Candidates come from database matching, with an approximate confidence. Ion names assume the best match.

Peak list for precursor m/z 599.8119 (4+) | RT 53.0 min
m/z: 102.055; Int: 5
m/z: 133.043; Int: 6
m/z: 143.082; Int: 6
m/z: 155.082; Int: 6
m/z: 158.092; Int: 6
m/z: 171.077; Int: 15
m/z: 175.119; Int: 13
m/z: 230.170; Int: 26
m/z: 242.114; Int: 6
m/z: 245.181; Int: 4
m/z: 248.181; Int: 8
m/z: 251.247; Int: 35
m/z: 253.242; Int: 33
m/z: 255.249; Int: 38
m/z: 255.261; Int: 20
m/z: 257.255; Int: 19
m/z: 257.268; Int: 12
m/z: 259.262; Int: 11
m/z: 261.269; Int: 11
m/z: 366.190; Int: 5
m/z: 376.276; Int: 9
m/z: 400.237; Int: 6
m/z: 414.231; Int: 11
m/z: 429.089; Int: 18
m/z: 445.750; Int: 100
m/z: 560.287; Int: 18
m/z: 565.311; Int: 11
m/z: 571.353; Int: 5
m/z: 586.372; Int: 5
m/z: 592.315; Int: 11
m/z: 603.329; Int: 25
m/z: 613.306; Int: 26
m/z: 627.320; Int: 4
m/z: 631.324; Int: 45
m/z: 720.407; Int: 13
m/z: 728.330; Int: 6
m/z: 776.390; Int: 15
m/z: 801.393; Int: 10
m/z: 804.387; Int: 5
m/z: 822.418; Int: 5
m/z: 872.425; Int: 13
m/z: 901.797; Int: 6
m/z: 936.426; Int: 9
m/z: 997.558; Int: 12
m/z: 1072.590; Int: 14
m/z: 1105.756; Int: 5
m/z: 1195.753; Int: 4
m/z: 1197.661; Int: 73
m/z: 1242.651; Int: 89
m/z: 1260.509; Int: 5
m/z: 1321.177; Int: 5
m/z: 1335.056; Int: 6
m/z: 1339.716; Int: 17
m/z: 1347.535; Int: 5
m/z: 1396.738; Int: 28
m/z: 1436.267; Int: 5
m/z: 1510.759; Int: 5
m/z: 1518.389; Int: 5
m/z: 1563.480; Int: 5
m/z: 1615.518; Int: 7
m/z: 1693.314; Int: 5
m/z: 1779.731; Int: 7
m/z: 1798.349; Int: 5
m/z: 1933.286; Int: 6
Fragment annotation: y_1 at 175.12, y_8 at 1072.59, y_9++ at 565.31, y_10 at 1242.65, y_11 at 1339.72, y_12 at 1396.74, b_4 at 560.29, b_5 at 631.32, b_7 at 801.39, b_8 at 872.43, y_1-NH3 at 158.09, a_5 at 603.33, internal GAP(ox) at 242.11, imm E at 102.06, intact tag at 230.17
Proposed peptide: (tmt)-GESGAP(ox)GAQGPP(ox)GPAGEEGK(tmt)R (0.70)

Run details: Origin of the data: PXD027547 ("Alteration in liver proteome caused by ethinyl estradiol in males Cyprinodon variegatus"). Biological source: Cyprinodon variegatus. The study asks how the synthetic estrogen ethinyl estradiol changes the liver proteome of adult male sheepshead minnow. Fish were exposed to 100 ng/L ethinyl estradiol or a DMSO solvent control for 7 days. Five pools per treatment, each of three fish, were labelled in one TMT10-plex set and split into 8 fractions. Sample details: run type: fraction series; material: liver; sex: male; TMT mix: 5 ethinyl estradiol 100 ng/L pools and 5 solvent control (DMSO) pools; time: 7 days exposure. For digestion, trypsin was used. The instrument used was LTQ Orbitrap Elite.